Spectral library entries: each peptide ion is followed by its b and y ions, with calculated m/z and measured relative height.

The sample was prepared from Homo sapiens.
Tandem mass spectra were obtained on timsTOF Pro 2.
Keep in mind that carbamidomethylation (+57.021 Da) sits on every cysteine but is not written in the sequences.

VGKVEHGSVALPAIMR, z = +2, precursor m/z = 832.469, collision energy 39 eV
* 285.192;14 = b3
* 384.261;79 = b4
* 419.243;14 = y3
* 513.303;63 = b5
* 587.333;77 = y5
* 650.362;100 = b6
* 700.417;47 = y6
* 707.383;81 = b7
* 771.455;30 = y7
* 794.416;16 = b8
* 870.523;33 = y8
* 893.484;42 = b9
* 957.555;36 = y9
* 964.521;16 = b10
* 1014.576;64 = y10
* 1077.605;48 = b11
* 1151.635;42 = y11
* 1245.695;34 = b13
* 1280.678;36 = y12
* 1358.779;15 = b14
* 1379.746;52 = y13

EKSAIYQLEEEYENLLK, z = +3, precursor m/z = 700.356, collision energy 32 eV
* 260.197;34 = y2
* 345.177;19 = b3
* 373.281;48 = y3
* 410.714;95 = b7++
* 467.256;37 = b8++
* 487.324;35 = y4
* 529.298;71 = b5
* 531.777;35 = b9++
* 616.366;48 = y5
* 640.324;42 = y10++
* 692.361;23 = b6
* 704.354;9 = y11++
* 779.430;76 = y6
* 785.885;23 = y12++
* 820.420;45 = b7
* 908.472;58 = y7
* 933.504;13 = b8
* 985.509;10 = y16++
* 1037.515;100 = y8
* 1062.547;25 = b9
* 1166.558;42 = y9
* 1191.589;10 = b10
* 1279.642;21 = y10

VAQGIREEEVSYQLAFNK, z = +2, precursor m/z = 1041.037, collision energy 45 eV
* 408.224;64 = y3
* 479.261;20 = y4
* 592.345;71 = y5
* 720.404;18 = y6
* 970.499;100 = y8
* 1111.574;20 = b10
* 1198.606;18 = b11
* 1602.812;42 = b14

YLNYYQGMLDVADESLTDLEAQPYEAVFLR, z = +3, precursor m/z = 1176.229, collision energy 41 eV
* 435.271;68 = y3
* 534.340;41 = y4
* 605.377;100 = y5
* 717.324;26 = b5
* 897.483;24 = y7
* 994.536;22 = y8
* 1122.594;22 = y9
* 1193.631;44 = y10
* 1431.661;43 = b12

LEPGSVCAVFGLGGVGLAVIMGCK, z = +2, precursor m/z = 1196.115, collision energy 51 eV
* 243.134;18 = b2
* 307.143;29 = y2
* 364.165;21 = y3
* 484.240;35 = b5
* 495.205;100 = y4
* 583.309;43 = b6
* 608.289;13 = y5
* 707.358;34 = y6
* 743.339;31 = b7
* 778.395;30 = y7
* 814.376;17 = b8
* 891.479;13 = y8
* 913.445;55 = b9
* 948.501;15 = y9
* 1047.569;26 = y10
* 1060.513;33 = b10
* 1104.590;24 = y11
* 1117.535;7 = b11
* 1161.612;48 = y12
* 1230.619;64 = b12
* 1274.696;7 = y13
* 1287.640;6 = b13
* 1331.717;7 = y14
* 1443.730;23 = b15
* 1478.786;25 = y15
* 1577.854;26 = y16
* 1648.891;8 = y17
* 1684.873;15 = b18